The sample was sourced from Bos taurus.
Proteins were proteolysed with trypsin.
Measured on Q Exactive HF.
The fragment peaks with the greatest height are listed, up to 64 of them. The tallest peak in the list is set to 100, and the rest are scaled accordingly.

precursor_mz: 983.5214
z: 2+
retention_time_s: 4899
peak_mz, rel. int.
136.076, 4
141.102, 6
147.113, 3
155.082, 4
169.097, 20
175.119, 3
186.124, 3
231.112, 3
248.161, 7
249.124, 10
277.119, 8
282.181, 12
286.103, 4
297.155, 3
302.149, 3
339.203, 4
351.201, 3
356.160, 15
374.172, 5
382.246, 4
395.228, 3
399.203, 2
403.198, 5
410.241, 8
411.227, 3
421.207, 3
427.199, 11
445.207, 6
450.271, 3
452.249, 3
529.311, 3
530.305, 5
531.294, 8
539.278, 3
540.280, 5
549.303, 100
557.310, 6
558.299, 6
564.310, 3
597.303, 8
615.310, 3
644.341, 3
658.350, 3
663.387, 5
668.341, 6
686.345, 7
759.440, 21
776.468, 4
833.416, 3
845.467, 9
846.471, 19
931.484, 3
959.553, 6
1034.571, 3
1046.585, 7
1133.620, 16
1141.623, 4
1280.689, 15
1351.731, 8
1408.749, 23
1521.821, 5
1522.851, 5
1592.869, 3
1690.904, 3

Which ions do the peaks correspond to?
m/z 549.303: y5
m/z 1408.749: y14
m/z 759.440: y7
m/z 169.097: int PA
m/z 846.471: y8
m/z 1133.620: y11
m/z 356.160: b3-H2O
m/z 1280.689: y12
m/z 282.181: int PAL
m/z 427.199: b4-H2O
m/z 249.124: a2
m/z 845.467: y17(2+)
m/z 597.303: b6-H2O
m/z 410.241: int PALGA
m/z 531.294: y5-H2O
m/z 277.119: b2
m/z 1351.731: y13
m/z 1046.585: y10
m/z 686.345: b7
m/z 248.161: y2
m/z 558.299: b5
m/z 959.553: y9
m/z 141.102: int PA-CO
m/z 557.310: int PALGAF
m/z 445.207: b4
m/z 668.341: b7-H2O
m/z 540.280: b5-H2O
m/z 403.198: int PGFT
m/z 374.172: b3
m/z 1521.821: y15
m/z 155.082: int PG
m/z 339.203: int PALG
m/z 302.149: int PGF
m/z 452.249: y4
m/z 147.113: y1
m/z 1592.869: y16
m/z 615.310: b6
m/z 833.416: b8
m/z 395.228: y3

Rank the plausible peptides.
EFPALGAFSSLSPIPGFTK (99%)

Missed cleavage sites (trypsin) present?
Missed sites: 0.

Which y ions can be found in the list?
y1, y2, y3, y4, y5, y7, y8, y9, y10, y11, y12, y13, y14, y15, y16 and y17.